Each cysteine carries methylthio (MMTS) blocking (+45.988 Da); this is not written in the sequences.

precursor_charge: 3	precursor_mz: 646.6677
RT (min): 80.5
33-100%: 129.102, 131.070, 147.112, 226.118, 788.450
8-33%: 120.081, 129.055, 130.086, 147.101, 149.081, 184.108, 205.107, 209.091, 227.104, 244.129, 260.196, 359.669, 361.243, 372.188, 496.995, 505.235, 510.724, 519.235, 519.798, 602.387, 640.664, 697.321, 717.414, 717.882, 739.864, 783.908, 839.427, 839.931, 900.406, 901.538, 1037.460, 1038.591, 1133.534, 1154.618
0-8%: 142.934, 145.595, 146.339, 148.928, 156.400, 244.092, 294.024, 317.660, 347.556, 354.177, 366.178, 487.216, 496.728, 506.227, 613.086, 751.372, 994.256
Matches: {"DKQDQGLDHIADGLATLK": "99%"}
Modifications: none
Formula: C82H136N24O30
Matched intensity: 69%
Explained peaks: 129.102 is y1-H2O; 788.450 is y8; 147.112 is y1; 226.118 is b2-H2O; 130.086 is y1-NH3; 900.406 is b8; 244.129 is b2; 519.235 is b9++; 901.538 is y9; 783.908 is y15++; 717.414 is y7; 519.798 is y10++; 372.188 is b3; 839.931 is y16-NH3++ isotope; 260.196 is y2; 839.427 is y16-NH3++; 717.882 is y14-NH3++; 602.387 is y6; 510.724 is b9-NH3++; 361.243 is y3; 697.321 is b13++; 227.104 is b2-NH3; 1037.460 is b9; 640.664 is precursor-H2O+++; 1133.534 is b10-NH3; 1038.591 is y10; 354.177 is b3-H2O; 244.092 is QD internal; 487.216 is b4; 366.178 is LDH internal

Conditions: The sample under study is from Marchantia polymorpha. enzyme=trypsin. For these measurements the instrument was Orbitrap Exploris 480 and fragmentation was done by HCD.